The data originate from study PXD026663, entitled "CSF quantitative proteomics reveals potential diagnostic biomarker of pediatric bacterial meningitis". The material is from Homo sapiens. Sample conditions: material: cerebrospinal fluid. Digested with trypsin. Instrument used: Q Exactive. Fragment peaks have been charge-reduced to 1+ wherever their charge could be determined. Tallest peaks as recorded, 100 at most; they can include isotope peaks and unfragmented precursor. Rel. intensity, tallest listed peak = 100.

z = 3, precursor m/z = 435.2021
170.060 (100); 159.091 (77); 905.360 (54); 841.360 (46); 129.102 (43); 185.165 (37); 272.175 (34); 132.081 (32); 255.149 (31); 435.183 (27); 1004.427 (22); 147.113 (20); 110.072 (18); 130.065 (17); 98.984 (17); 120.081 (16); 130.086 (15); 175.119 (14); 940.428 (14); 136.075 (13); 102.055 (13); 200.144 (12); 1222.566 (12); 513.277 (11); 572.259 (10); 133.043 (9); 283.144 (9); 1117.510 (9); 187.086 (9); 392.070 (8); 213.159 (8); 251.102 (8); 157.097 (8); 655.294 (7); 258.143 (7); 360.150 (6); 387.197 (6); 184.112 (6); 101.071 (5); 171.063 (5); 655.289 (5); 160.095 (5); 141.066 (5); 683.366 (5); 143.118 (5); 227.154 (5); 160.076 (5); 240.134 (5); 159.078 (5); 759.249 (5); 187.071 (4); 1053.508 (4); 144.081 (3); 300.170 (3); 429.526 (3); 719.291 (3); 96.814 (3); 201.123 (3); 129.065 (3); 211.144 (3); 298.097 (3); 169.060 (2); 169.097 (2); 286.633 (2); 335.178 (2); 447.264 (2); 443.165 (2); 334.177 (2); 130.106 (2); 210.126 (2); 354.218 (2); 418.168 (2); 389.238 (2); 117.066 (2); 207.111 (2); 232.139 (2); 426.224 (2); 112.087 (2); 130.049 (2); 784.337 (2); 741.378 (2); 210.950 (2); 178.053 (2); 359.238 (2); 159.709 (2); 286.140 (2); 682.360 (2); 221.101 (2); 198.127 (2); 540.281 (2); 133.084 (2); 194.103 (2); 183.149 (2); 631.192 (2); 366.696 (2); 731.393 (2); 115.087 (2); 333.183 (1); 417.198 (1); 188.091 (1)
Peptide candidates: {"WLVGEM[+15.9949]HC[+57.0215]QK": "99%"}
Molecular formula: C56H86N16O16S2; Calculated monoisotopic mass: 1302.5849 Da; Mass error: -0.3 ppm; Intensity explained: 45%; Cleavages seen: 6 of 9; Protein's organism: Homo sapiens
Marked peaks:
y1 147.113
y4 572.259
y4++ 286.633
y5 719.291
y5++ 360.150
y7 905.360
y8 1004.427
y9 1117.510
b2 300.170
y1-H2O 129.102
y1-NH3 130.086
y2-NH3 258.143
y5-CH4SO 655.294
y6-CH4SO 784.337
y7-CH4SO 841.360
y8-CH4SO 940.428
y9-CH4SO 1053.508
a2 272.175
parent-NH3+++ 429.526
VGE internal 286.140
immonium Q 101.071
immonium E 102.055
immonium H 110.072
immonium C(cam) 133.043
immonium W 159.091
immonium W isotope 160.095